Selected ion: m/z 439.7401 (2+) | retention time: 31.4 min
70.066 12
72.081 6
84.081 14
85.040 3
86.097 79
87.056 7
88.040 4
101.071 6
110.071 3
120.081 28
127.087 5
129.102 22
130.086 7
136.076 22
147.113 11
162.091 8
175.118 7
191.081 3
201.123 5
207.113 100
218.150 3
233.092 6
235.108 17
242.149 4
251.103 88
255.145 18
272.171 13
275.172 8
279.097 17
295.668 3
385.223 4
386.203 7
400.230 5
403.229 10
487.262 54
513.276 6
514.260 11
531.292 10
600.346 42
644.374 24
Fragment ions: y1 (147.113) | y2 (218.150) | y3 (275.172) | y4 (403.229) | y5 (531.292) | y6 (644.374) | b2 (235.108) | y1-H2O (129.102) | y1-NH3 (130.086) | y2-NH3 (201.123) | y4-NH3 (386.203) | y5-NH3 (514.260) | a2 (207.113) | internal-LQ (242.149) | immonium K-NH3 (84.081) | immonium L/I (86.097) | immonium Q (101.071) | immonium F (120.081)
Peptide call: SFLQQGAK [0.99]
Modified residues: none | Precursor mass error: -0.1 ppm | Backbone bonds with an ion: 6 of 7

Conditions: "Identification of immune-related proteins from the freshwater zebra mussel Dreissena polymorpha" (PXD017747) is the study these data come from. The origin of the sample is Dreissena polymorpha. Enzymatic digestion was performed using trypsin. The instrument in this experiment was Q Exactive HF.